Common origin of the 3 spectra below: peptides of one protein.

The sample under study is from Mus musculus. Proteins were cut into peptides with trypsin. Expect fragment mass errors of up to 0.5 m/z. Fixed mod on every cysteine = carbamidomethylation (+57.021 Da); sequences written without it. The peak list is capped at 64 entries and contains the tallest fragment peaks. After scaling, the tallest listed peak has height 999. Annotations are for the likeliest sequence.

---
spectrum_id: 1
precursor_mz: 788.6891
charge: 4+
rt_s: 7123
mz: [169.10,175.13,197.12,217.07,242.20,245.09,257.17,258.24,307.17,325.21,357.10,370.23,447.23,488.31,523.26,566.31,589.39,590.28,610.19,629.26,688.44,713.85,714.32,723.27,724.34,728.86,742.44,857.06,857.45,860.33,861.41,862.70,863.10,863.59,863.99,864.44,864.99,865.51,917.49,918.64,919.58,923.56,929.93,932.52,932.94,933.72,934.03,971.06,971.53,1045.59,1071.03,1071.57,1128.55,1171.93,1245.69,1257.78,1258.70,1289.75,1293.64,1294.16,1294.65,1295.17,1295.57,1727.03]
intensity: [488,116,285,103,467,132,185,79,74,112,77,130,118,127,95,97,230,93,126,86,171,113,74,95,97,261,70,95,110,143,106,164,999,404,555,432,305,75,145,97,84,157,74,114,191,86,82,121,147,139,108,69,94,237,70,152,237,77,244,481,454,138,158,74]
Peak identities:
y1 +R 175.13
y4 +SLL 488.31
y5 +T 589.39
y6 +V 688.44
y8 +QT 917.49
y9 +K 1045.59
y9(2+) 523.26
y11 +PD 1257.78
y15 1727.03
y15(2+) 864.44
y16(2+) +H 932.94
y18(2+) +YI 1071.03
y18(3+) 714.32
y19(2+) +D 1128.55
y20(2+) +S 1171.93
y22(2+) +PF 1294.16
y22(3+) 863.10
y25(3+) +KPV 971.06
b2 +LK 242.20
b3 +K 370.23
b5 +PV 566.31
y16-H2O(2+) 923.56
y5 13C 590.28
y8 13C 918.64
Plausible peptides:
- LKKPVPFSDYIHPVCLPDKQTVTSLLR 99%

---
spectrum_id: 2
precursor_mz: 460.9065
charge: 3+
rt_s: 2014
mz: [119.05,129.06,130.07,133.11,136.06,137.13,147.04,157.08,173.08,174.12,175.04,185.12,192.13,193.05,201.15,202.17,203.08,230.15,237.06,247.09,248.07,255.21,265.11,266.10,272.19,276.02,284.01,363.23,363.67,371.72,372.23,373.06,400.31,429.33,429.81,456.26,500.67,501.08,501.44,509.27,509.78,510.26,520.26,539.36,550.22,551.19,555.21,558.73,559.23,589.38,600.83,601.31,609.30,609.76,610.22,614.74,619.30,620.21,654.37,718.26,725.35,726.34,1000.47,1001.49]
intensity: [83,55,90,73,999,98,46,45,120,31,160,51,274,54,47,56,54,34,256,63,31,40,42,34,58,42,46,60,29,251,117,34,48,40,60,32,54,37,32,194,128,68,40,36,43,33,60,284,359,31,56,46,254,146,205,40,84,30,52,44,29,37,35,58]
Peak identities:
y1 +R 175.04
y2 +P 272.19
y3 +K 400.31
y6(2+) +SVR 371.72
y7(2+) +D 429.33
y8(2+) +C 509.27
y9(2+) +V 559.23
y10(2+) +T 609.30
b2 +YT 265.11
b6 726.34
y1-H2O 157.08
y4-NH3 539.36
b2-H2O 247.09
a2 237.06
imm Y 136.06
Plausible peptides:
- YTVCDSVRKPR 99%

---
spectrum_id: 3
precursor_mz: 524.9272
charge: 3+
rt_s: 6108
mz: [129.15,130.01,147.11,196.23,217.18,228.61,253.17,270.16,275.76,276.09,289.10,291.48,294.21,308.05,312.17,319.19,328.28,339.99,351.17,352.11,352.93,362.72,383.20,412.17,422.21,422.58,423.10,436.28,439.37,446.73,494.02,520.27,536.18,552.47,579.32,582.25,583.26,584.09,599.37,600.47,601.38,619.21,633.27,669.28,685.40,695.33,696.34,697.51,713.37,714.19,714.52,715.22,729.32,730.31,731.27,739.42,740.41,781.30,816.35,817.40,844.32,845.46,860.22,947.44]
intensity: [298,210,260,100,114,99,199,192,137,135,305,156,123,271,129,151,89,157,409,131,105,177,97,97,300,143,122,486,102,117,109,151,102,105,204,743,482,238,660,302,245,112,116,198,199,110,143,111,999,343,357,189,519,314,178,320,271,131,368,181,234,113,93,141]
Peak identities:
y1 +K 147.11
y2 +F 294.21
y3 +G 351.17
y4 +A 422.21
y5 +C 582.25
y6 +F 729.32
b2 +IR 270.16
b3 +I 383.20
b5 +TD 599.37
b6 +N 713.37
b7 +M 844.32
b2-NH3 253.17
b6-H2O 695.33
y3 13C 352.11
b5 13C 600.47
b6 13C 714.19
b7 13C 845.46
Plausible peptides:
- IRITDNMFCAGFK 99%

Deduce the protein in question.
Prothrombin (F2, P19221).

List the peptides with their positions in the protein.
YTVCDSVRKPR (88-98), LKKPVPFSDYIHPVCLPDKQTVTSLLR (465-491), IRITDNMFCAGFK (539-551).

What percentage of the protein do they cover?
The peptides include 51 of the 618 residues of the protein (8%).